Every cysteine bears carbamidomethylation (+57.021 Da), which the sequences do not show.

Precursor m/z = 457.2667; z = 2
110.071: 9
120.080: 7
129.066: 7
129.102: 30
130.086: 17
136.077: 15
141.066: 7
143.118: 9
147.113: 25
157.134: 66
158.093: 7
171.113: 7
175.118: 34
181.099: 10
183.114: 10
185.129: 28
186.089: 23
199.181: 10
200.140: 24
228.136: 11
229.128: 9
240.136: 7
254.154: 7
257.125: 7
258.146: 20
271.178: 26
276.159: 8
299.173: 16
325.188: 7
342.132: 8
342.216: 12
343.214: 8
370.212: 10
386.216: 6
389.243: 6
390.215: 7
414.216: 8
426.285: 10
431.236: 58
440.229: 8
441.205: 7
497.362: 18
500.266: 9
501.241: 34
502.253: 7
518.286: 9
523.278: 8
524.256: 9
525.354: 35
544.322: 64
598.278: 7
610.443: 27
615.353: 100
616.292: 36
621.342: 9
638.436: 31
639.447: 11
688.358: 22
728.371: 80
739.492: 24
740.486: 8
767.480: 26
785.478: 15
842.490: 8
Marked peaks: 175.118 y(1), 431.236 y(4), 544.322 y(5), 615.353 y(6), 785.478 y(8), 842.490 y(9), 129.066 b(2), 186.089 b(3), 299.173 b(4), 370.212 b(5), 229.128 y(2)-NH3, 414.216 y(4)-NH3, 158.093 a(3), 271.178 a(4), 342.216 a(5), 228.136 int(GGL), 257.125 int(GQA)
Match: AGGLAIGQAR
Assignment confidence: firm
Alternative assignments: none
Mods: none; Precursor error: +5.2 ppm; Bond coverage: 7 of 9; Order taken from the database: G7-A9

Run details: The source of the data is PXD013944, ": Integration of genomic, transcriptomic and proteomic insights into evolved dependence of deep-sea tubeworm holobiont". Recorded for this sample: organism: Paraescarpia echinospica with endosymbiont; material: trophosome; setting: deep-sea cold seep. Cleaved with trypsin. For these measurements the instrument was LTQ Orbitrap.